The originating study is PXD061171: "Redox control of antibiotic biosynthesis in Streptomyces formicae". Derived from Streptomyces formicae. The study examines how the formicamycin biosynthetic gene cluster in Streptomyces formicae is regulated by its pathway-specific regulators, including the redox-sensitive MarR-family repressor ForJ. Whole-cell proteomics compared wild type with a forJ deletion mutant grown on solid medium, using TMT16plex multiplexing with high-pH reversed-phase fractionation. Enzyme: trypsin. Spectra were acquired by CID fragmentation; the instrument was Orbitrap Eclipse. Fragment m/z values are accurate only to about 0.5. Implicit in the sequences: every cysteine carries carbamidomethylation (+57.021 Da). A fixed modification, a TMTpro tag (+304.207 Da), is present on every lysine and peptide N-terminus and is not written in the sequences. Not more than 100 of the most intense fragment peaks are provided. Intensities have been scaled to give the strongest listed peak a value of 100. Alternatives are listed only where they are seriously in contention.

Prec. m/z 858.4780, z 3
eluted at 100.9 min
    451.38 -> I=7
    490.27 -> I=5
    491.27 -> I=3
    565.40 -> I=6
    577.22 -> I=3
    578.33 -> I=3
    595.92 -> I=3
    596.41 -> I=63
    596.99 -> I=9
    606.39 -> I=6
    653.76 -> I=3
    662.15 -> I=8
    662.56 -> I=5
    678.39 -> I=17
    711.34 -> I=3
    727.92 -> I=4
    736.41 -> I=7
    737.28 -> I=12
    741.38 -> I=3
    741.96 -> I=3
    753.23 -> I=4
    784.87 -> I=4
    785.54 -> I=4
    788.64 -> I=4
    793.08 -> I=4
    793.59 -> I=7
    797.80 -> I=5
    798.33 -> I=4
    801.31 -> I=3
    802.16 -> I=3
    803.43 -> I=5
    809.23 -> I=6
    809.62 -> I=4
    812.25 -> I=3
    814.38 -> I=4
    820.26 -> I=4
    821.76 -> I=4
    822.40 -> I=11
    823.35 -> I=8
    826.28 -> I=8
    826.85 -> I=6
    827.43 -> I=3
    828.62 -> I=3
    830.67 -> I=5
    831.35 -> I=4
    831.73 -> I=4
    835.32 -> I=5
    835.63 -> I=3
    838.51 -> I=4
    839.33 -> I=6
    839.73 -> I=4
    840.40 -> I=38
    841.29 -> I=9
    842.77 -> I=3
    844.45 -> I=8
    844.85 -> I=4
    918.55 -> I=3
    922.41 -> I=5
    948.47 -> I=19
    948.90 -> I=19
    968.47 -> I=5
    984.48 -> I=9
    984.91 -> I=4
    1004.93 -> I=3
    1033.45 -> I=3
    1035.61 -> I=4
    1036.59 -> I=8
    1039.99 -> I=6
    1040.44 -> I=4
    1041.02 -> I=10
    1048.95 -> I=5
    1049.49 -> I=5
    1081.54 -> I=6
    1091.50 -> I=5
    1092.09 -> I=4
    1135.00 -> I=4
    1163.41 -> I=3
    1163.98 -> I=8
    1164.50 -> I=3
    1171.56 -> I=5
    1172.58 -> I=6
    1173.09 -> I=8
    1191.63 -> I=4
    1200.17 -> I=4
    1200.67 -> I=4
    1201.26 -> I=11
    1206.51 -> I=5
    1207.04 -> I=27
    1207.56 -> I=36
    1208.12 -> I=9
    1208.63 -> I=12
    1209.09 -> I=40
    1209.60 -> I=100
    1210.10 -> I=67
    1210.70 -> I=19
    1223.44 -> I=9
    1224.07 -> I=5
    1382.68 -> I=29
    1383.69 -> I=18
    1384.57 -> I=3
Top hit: STIFSGALWDIREDLGGK
ID confidence: secure, 99%
Modified residues: only the fixed ones; Theoretical neutral mass: 2572.4146 Da; Mass error: -1.0 ppm; Bonds covered: 10 of 17; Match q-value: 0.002; Stretches of unproven order: S1-T2, F4-S5, G6-A7, W9-D10, I11-R12, E13-D14
Ions assigned: {"596.41": "y8++", "840.40": "b5", "1382.68": "b10", "948.90": "b14++", "1383.69": "b10 iso1", "678.39": "y4", "822.40": "b5-H2O", "1041.02": "y16++", "841.29": "b5 iso1", "984.48": "y15++", "826.28": "b12++", "451.38": "y1", "1081.54": "b8", "565.40": "y3", "606.39": "b3", "968.47": "b7", "922.41": "y6", "1191.63": "y8"}